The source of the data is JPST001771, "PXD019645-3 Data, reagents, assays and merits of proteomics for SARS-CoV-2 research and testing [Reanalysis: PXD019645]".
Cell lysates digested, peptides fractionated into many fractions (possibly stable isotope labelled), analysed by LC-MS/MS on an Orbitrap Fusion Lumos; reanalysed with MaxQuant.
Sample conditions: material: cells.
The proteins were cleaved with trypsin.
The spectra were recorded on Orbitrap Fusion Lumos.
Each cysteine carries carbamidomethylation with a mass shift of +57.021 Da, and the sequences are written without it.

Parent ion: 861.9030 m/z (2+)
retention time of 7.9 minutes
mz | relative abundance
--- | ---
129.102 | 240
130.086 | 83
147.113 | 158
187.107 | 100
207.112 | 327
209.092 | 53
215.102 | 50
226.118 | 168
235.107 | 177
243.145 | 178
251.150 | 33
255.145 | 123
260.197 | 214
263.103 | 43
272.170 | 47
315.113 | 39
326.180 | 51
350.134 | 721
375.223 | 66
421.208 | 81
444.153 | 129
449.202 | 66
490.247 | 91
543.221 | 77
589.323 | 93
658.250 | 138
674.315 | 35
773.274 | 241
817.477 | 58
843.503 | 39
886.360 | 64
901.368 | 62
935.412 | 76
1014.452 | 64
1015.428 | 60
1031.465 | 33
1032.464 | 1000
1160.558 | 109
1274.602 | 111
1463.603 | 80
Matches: {"SFDVNKPGCEVDDLK": 0.99}
Formula: C73H115N19O27S
Error: -0.9 ppm
Cleavages seen: 11 of 14
Precursor neutral mass: 1721.791 Da
Interpreted peaks: y_1 (147.113), y_2 (260.197), y_3 (375.223), y_4 (490.247), y_5 (589.323), y_8 (935.412), y_9 (1032.464), y_10 (1160.558), y_11 (1274.602), b_2 (235.107), b_3 (350.134), b_4 (449.202), b_13 (1463.603), y_1-H2O (129.102), y_1-NH3 (130.086), y_9-H2O (1014.452), y_9-NH3 (1015.428), b_6-NH3 (674.315), a_2 (207.112), a_4 (421.208), internal DV-CO (187.107), internal DV (215.102), internal NK (243.145), internal FD (263.103), internal PGC (315.113), internal PGCE (444.153), internal PGCEV (543.221), internal PGCEVD (658.250)